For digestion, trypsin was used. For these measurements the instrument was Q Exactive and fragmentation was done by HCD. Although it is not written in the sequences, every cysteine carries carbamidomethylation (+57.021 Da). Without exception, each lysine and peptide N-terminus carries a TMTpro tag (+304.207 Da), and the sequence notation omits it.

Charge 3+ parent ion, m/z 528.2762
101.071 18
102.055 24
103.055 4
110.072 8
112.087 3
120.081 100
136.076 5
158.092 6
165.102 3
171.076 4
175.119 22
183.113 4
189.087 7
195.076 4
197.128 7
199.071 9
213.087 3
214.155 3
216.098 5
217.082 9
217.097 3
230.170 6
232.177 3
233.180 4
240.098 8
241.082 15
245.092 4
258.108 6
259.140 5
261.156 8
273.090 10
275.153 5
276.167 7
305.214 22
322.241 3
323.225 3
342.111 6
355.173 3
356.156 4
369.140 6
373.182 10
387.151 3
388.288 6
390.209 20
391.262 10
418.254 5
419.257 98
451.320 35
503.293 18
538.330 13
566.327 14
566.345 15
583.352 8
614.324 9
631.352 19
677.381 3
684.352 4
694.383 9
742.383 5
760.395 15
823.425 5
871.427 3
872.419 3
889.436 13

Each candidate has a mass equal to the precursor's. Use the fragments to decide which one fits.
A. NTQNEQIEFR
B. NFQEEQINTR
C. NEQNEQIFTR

NFQEEQINTR, candidate B. Match counts for b and y ions: 2 for A, 11 for B and 3 for C.

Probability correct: 0.99
Fragment assignments:
m/z 120.081: Imm-F
m/z 419.257: b1
m/z 102.055: Imm-E
m/z 305.214: tag ion
m/z 175.119: y1
m/z 390.209: y3
m/z 631.352: y5
m/z 101.071: Imm-Q
m/z 503.293: y4
m/z 760.395: y6
m/z 566.327: b2
m/z 889.436: y7
m/z 538.330: a2
m/z 373.182: y3-17
m/z 391.262: a1
m/z 694.383: b3
m/z 614.324: y5-17
m/z 240.098: internal QE-18
m/z 276.167: y2
m/z 158.092: y1-17
m/z 258.108: internal QE
m/z 369.140: internal QEE-18
m/z 216.098: internal NT
m/z 259.140: y2-17
m/z 823.425: b4
m/z 742.383: y6-18
m/z 871.427: y7-18
m/z 112.087: Imm-R-17
m/z 872.419: y7-17
m/z 387.151: internal QEE